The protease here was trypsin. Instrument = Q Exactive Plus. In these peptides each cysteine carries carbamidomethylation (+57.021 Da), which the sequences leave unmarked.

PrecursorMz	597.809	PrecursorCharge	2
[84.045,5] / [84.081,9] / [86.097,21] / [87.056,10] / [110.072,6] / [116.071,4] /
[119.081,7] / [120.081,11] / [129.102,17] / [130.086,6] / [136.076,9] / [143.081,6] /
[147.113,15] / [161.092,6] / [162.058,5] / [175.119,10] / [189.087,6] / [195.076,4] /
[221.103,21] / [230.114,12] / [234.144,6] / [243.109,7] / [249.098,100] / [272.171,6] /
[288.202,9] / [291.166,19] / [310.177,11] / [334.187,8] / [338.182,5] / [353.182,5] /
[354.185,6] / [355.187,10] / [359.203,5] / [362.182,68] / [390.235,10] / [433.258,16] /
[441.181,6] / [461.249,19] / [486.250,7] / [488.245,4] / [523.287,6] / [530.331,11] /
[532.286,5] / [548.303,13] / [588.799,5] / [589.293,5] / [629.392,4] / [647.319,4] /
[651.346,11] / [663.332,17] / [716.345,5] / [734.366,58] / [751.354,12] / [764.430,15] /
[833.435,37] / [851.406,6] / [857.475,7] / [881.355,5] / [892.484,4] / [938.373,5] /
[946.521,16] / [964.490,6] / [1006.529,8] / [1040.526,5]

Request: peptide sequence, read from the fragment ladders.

Precursor (2+) at m/z 597.809: neutral mass 1193.603 Da.

y fragments, read from the C-terminus, starting with one water and one proton (19.018):
y1 147.113: +128.095 = K
y2 310.177: +163.064 = Y
y4 523.287: +213.110 = tentatively G + R, or N + V, order unknown
y5 651.346: +128.059 = Q
y6 764.430: +113.084 = L/I
y7 892.484: +128.054 = Q
y8 1006.529: +114.045 = N
The gap from the last y ion to the whole peptide (MH+) is 188.08, which corresponds to tentatively G + M, or S + T, order unknown

Partial sequence: <188.08>NQLQ<213.110>YK. Read L as L or I.

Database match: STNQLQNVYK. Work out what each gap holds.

- ST: calculated 188.080, observed 188.08
- NV: calculated 213.111, observed 213.110
Its calculated mass is 1193.604 Da, and the precursor gives 1193.603.

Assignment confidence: 99%
Assigned peaks:
imm Q-NH3	84.045
imm K-NH3	84.081
imm L/I	86.097
imm N	87.056
y1-H2O	129.102
y1-NH3	130.086
imm Y	136.076
y1	147.113
a2	161.092
b2	189.087
y2	310.177
y4	523.287
precursor-H2O 2+	588.799
precursor-NH3 2+	589.293
y5	651.346
y6	764.430
y7	892.484
y8	1006.529